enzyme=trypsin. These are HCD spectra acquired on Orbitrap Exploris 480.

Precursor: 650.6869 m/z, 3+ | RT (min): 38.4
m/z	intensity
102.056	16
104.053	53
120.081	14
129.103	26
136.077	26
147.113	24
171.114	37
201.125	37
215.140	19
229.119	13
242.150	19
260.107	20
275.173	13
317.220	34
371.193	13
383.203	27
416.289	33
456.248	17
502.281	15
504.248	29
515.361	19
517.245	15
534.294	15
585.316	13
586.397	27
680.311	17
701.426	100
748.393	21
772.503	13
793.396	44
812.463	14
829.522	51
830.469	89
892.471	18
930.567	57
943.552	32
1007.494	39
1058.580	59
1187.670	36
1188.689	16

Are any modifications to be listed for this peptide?
Negative.

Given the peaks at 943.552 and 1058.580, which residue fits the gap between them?
The separation is 115.028, consistent with aspartate (D) at residue mass 115.027.

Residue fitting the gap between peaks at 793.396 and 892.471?
The separation is 99.075, consistent with valine (V) at residue mass 99.068.

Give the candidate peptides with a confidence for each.
MQKEYLVDLEDAVVAVK
Posterior probability: 0.99
Close rivals: none

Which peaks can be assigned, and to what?
| m/z | ion |
|---|---|
| 701.426 | y7+ |
| 830.469 | y8+ |
| 1058.580 | y10+ |
| 104.053 | imm(M) |
| 793.396 | b6+ |
| 1007.494 | b8+ |
| 201.125 | internal DL-CO |
| 317.220 | y3+ |
| 416.289 | y4+ |
| 943.552 | y9+ |
| 504.248 | b8++ |
| 586.397 | y6+ |
| 129.103 | y1-H2O+ |
| 136.077 | imm(Y) |
| 147.113 | y1+ |
| 260.107 | b2+ |
| 515.361 | y5+ |
| 892.471 | b7+ |
| 680.311 | b5+ |
| 102.056 | imm(E) |
| 517.245 | b4+ |
| 534.294 | internal KEYL |
| 812.463 | y8-H2O+ |
| 229.119 | internal DL |
Probable second peptide in the scan: IGAETGASILLGAK (2+), giving b2+ 171.114, b3+ 242.150, y3+ 275.173, b4+ 371.193, y9+ 829.522, y10+ 930.567, y13+ 1187.670